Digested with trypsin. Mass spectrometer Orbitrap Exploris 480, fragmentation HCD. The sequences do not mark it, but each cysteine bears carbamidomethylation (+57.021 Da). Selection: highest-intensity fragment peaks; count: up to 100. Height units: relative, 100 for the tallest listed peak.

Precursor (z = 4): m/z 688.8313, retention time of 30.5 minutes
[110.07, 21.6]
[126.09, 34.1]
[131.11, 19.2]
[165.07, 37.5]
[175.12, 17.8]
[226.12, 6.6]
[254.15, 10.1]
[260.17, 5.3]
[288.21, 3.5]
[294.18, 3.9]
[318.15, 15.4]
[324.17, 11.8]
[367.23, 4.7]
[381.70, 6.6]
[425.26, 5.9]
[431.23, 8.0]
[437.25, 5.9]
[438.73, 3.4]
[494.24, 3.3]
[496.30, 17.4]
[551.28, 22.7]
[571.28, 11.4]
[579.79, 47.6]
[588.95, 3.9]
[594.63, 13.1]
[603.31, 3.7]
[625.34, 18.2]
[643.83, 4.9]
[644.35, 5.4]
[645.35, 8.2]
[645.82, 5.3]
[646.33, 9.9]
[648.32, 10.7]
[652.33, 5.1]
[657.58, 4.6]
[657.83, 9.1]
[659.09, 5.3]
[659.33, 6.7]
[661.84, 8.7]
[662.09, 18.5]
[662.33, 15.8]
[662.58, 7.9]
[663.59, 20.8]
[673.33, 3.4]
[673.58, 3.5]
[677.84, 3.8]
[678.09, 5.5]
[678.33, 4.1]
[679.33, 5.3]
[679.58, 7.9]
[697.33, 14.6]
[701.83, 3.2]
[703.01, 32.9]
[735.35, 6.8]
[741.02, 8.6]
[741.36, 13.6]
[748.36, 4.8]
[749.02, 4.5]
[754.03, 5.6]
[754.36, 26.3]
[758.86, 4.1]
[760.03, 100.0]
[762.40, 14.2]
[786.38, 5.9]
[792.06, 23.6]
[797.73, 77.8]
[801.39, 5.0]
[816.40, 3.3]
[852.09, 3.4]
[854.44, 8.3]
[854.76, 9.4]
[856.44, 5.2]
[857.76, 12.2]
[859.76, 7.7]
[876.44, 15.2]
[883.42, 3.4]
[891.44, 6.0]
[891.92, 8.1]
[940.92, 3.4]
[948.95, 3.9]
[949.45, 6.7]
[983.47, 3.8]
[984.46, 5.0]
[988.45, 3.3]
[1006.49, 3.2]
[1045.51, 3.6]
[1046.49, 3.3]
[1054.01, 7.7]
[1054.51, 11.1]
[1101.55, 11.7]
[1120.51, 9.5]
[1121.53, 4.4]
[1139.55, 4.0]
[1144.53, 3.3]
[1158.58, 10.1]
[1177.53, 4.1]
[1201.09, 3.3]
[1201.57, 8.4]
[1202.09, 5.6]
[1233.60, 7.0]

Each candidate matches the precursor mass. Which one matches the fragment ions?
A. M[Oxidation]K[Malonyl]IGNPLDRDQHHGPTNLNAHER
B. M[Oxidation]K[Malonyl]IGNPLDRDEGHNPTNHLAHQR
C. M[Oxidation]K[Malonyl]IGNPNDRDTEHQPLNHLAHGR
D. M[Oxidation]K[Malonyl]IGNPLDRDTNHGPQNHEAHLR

Choice D, M[Oxidation]K[Malonyl]IGNPLDRDTNHGPQNHEAHLR.

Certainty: 0.99
Matched peaks:
y1+ 175.12
y2+ 288.21
y3+ 425.26
y4+ 496.30
y5+ 625.34
y6+ 762.40
y6++ 381.70
y7+ 876.44
y7++ 438.73
y9+ 1101.55
y9++ 551.28
y10+ 1158.58
y10++ 579.79
y11++ 648.32
y15++ 891.44
y15+++ 594.63
y16++ 948.95
y18++ 1054.01
y18+++ 703.01
y19+++ 741.02
y20++ 1139.55
y20+++ 760.03
y21+++ 797.73
y8-NH3++ 494.24
y10-NH3++ 571.28
y18-NH3++ 1045.51
PQ internal 226.12
Imm-H 110.07
y19+++ 13C 741.36
y16++ 13C 949.45
y18++ 13C 1054.51